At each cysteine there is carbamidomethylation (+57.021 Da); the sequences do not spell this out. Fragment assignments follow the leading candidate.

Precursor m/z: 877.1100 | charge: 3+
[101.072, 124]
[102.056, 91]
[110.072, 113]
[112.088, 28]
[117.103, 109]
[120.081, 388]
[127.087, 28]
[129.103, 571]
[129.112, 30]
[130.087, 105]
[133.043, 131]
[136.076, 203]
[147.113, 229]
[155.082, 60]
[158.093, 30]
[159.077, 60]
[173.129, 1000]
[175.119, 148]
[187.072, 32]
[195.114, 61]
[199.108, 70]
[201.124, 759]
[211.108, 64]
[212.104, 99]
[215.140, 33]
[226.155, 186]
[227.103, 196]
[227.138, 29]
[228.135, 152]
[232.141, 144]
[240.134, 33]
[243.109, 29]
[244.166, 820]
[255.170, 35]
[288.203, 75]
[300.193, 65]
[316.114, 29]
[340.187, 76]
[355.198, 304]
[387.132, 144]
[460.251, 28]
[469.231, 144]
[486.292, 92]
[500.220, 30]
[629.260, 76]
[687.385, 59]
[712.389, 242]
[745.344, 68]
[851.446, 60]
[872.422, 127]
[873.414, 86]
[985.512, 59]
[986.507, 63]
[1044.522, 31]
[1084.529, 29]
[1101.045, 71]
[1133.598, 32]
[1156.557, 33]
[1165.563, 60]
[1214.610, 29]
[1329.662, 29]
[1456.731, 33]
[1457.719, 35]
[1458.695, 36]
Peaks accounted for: {"147.113": "y1", "244.166": "y2", "486.292": "y4", "712.389": "y6", "872.422": "y7", "985.512": "y8", "1101.045": "y18++", "1165.563": "y19++", "201.124": "b2", "300.193": "b3", "129.103": "y1-H2O", "130.087": "y1-NH3", "226.155": "y2-H2O", "227.138": "y2-NH3", "355.198": "y3-H2O", "1156.557": "b10-NH3", "173.129": "a2", "199.108": "int. PE-CO", "212.104": "int. PN", "227.103": "int. PE", "228.135": "int. NI", "340.187": "int. PEI", "387.132": "int. CPE", "469.231": "int. PEIE", "500.220": "int. LCPE", "102.056": "imm(E)", "112.088": "imm(R-NH3)", "120.081": "imm(F)", "133.043": "imm(C(cam))", "986.507": "y8 iso1"}
Suggested sequence: SLVQ[Deamidated]NNCLSRPNIFLCPEIEPK
Estimated probability: 35%
Other contenders: SLVQNNCLSRPN[Deamidated]IFLCPEIEPK 25%; SLVQNN[Deamidated]CLSRPNIFLCPEIEPK 15%; SLVQNNCLSRPNIFLCPEIEPK picked at isotope +1 5%; something else 20%
From protein: SWI/SNF complex subunit SMARCC2 (SMARCC2, Q8TAQ2)
Protein positions: 130-151
Organism: Homo sapiens
Precursor neutral mass: 2628.308 Da

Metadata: The sample originates from Homo sapiens. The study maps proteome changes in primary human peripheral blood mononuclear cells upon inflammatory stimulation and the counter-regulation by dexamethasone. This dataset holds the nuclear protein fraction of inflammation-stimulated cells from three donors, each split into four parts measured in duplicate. Sample conditions: material: peripheral blood mononuclear cells; treatment: inflammatory stimulation; extract: nuclear proteins; method: Q Exactive LC-MS/MS. Proteins were proteolysed with trypsin. Fragmentation by HCD.